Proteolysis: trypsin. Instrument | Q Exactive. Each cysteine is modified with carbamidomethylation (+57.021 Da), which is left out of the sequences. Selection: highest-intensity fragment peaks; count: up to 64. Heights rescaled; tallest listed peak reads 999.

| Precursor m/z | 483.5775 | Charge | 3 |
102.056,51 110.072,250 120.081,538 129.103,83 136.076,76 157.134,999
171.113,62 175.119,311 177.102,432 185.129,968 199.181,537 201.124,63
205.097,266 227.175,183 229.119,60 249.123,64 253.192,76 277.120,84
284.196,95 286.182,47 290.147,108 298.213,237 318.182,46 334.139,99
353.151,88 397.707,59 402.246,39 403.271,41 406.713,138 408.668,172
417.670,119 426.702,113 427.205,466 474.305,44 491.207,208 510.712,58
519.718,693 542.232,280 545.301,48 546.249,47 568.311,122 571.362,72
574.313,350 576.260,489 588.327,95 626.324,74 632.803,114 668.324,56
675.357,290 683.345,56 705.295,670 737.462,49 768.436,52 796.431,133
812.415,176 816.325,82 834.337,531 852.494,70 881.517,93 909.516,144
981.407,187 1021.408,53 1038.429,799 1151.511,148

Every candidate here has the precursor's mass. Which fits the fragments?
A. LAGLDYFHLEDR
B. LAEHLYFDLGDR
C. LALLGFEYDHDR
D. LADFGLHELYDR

C, namely LALLGFEYDHDR.

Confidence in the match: 99%
Marked peaks: 157.134 = a2 | 185.129 = b2 | 1038.429 = y8 | 519.718 = y8²⁺ | 705.295 = y5 | 120.081 = imm F | 199.181 = int LL-CO | 834.337 = y6 | 576.260 = y9²⁺ | 427.205 = y3 | 177.102 = int GF-CO | 175.119 = y1 | 542.232 = y4 | 205.097 = int GF | 110.072 = imm H | 298.213 = b3 | 491.207 = y7²⁺ | 981.407 = y7 | 227.175 = int LL | 408.668 = y6-H2O²⁺ | 1151.511 = y9 | 417.670 = y6²⁺ | 632.803 = y10²⁺ | 290.147 = y2 | 334.139 = int GFE | 284.196 = int LLG | 353.151 = y5²⁺ | 277.120 = int FE | 816.325 = y6-H2O | 136.076 = imm Y | 249.123 = int FE-CO | 171.113 = int LG | 510.712 = y8-H2O²⁺ | 668.324 = y11²⁺ | 1021.408 = y8-NH3 | 102.056 = imm E | 318.182 = int LGF